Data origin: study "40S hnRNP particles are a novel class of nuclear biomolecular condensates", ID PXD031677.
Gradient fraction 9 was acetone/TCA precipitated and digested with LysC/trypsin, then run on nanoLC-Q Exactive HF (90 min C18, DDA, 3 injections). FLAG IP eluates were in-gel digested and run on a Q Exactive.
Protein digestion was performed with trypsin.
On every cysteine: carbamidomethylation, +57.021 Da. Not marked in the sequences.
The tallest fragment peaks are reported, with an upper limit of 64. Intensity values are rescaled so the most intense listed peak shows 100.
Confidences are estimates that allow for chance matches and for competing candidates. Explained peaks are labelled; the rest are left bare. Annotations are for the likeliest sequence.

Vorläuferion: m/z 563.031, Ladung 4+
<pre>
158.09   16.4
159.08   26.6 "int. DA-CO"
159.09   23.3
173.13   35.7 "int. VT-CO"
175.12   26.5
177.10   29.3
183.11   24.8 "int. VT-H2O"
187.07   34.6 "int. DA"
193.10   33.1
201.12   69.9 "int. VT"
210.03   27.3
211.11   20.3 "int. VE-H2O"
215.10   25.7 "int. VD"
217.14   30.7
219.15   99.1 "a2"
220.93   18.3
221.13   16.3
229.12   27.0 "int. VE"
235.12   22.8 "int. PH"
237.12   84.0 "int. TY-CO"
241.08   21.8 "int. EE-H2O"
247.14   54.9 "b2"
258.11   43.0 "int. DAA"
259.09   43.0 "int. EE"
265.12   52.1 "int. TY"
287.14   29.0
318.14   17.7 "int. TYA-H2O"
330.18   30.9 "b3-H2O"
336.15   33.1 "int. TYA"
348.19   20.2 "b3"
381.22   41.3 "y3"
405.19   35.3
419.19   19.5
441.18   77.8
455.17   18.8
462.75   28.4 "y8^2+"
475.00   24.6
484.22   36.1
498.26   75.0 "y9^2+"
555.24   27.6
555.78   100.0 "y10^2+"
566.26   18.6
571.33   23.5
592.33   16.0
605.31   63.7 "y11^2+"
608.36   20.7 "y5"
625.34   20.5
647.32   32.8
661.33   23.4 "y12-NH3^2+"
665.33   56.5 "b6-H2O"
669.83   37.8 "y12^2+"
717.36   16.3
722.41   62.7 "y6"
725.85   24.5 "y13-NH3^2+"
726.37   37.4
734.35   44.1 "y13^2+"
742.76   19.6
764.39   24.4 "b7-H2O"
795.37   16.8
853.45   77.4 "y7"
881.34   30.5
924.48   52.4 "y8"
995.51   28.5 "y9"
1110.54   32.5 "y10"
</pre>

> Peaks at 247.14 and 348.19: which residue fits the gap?
The spacing comes out at 101.05. That corresponds to threonine (T), residue mass 101.05.

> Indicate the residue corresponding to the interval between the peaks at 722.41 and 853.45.
The residue matching the gap of 131.04 is methionine (M), residue mass 131.04.

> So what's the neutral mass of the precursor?
Subtract 1.00728 from the m/z and multiply the result by 4: 2248.095 Da.

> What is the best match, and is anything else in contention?
FVTYATVEEVDAAMNARPHK, 0.99

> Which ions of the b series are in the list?
b2 and b3.

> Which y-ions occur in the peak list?
y3, y5, y6, y7, y8, y9, y10, y11, y12 and y13.

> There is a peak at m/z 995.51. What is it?
m/z 995.51, ion y9, the last 9 residues (AAMNARPHK), charge 1+.

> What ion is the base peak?
m/z 555.78 is labelled y10^2+, which refers to the last 10 residues (DAAMNARPHK), charge 2+.